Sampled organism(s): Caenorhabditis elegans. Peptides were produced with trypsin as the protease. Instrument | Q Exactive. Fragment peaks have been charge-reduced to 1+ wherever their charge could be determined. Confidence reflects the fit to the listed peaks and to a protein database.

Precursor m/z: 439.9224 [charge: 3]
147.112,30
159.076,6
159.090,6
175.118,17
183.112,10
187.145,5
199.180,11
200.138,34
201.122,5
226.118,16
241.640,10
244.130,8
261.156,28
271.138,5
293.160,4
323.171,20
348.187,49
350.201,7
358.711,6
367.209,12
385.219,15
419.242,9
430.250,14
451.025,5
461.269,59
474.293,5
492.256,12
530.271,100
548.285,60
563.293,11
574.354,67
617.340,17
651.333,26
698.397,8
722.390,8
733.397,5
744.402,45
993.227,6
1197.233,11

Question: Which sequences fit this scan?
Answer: EVRYPVILSNK
ID confidence: 99%
Lower-ranked matches: none in contention

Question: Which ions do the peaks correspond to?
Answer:
m/z 147.112: y1
m/z 261.156: y2
m/z 348.187: y3
m/z 461.269: y4
m/z 574.354: y5
m/z 385.219: b3
m/z 548.285: b4
m/z 323.171: b5^2
m/z 744.402: b6
m/z 244.130: y2-17
m/z 367.209: b3-18
m/z 530.271: b4-18
m/z 201.122: a2
m/z 419.242: VRY internal

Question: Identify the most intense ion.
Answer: Ion: b4-18. m/z: 530.271. Corresponds to the first 4 residues (EVRY), charge 1+ after loss of water.

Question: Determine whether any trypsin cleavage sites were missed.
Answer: Missed cleavage count: 1; located after R3.

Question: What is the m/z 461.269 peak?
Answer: The signal at m/z 461.269 is annotated y4: the last 4 residues (LSNK), charge 1+.

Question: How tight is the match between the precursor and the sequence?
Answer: We calculate m/z 439.9224, so the error is +0.1 ppm.